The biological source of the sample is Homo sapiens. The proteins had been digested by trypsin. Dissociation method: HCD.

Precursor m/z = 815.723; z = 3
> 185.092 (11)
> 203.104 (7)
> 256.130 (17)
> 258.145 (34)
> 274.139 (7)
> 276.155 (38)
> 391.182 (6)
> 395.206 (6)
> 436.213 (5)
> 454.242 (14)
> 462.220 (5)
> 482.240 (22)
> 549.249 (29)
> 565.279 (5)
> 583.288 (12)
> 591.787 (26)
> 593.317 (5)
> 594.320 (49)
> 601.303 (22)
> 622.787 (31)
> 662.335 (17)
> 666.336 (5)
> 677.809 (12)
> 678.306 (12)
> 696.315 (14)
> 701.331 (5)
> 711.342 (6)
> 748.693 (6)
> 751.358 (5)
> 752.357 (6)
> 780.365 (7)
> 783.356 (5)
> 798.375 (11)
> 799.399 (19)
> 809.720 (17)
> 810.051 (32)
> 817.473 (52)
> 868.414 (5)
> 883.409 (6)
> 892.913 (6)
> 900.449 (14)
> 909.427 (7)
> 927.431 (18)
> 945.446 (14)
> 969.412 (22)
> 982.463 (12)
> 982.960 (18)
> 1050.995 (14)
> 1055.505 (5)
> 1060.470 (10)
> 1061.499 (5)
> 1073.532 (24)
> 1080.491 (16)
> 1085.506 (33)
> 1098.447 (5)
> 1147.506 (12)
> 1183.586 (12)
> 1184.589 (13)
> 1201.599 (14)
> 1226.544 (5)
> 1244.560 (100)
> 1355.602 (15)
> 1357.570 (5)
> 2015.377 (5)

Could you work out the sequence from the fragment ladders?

In neutral form, the 3+ precursor at m/z 815.723 has a mass of 2444.147 Da.

From a start of water plus a proton (19.018), the y ions read from the C-terminal end:
y2 276.155: +257.137 = a gap consistent with E + K, or R + T
y3 391.182: +115.027 = D
y4 462.220: +71.038 = A
y5 549.249: +87.029 = S
y6 662.335: +113.086 = L/I
y7 799.399: +137.064 = H
y8 900.449: +101.050 = T
y9 1060.470: +160.021 = C(+57.02)
y10 1147.506: +87.036 = S
y11 1244.560: +97.054 = P
Last y ion to whole peptide (MH+): 1200.59 = an unread stretch

In the b series, reading runs from the N-terminus and begins at a proton (1.007):
b2 203.104: +202.097 = a gap consistent with A + M, or T + T
b3 274.139: +71.035 = A
b5 482.240: +208.101 = a gap consistent with A + H
b6 583.288: +101.048 = T
b7 711.342: +128.054 = Q
b8 798.375: +87.033 = S
b9 945.446: +147.071 = F
b10 1073.532: +128.086 = K
b11 1201.599: +128.067 = Q

These steps get as far as <202.097>A<208.101>TQSFKQPSC(+57.02)THLSAD<257.137>, leaving the gaps open. Any L could be I.

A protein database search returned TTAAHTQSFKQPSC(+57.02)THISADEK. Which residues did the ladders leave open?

202.097 Da is TT, whose residues add up to 202.095.
208.101 Da is AH, whose residues add up to 208.096.
257.137 Da is EK, whose residues add up to 257.138.
Calculated mass 2444.139 Da; observed 2444.147 Da.

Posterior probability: 0.99
Assignments: y2 at 276.155, y3 at 391.182, y4 at 462.220, y5 at 549.249, y6 at 662.335, y7 at 799.399, y8 at 900.449, y9 at 1060.470, y10 at 1147.506, y11 at 1244.560, y11++ at 622.787, y17++ at 982.463, y18++ at 1050.995, b2 at 203.104, b3 at 274.139, b5 at 482.240, b6 at 583.288, b7 at 711.342, b8 at 798.375, b9 at 945.446, b10 at 1073.532, b11 at 1201.599, b11++ at 601.303, b20++ at 1085.506, y2-H2O at 258.145, y8-NH3 at 883.409, y11-H2O at 1226.544, y12-NH3 at 1355.602, y12-H2O++ at 677.809, y12-NH3++ at 678.306, b2-H2O at 185.092, b3-H2O at 256.130, b6-H2O at 565.279, b8-H2O at 780.365, b9-H2O at 927.431, b11-H2O at 1183.586, b11-NH3 at 1184.589, a5 at 454.242, precursor-H2O+++ at 809.720, precursor-NH3+++ at 810.051, internal PSC(+57.02)THI at 696.315, y17++ iso1 at 982.960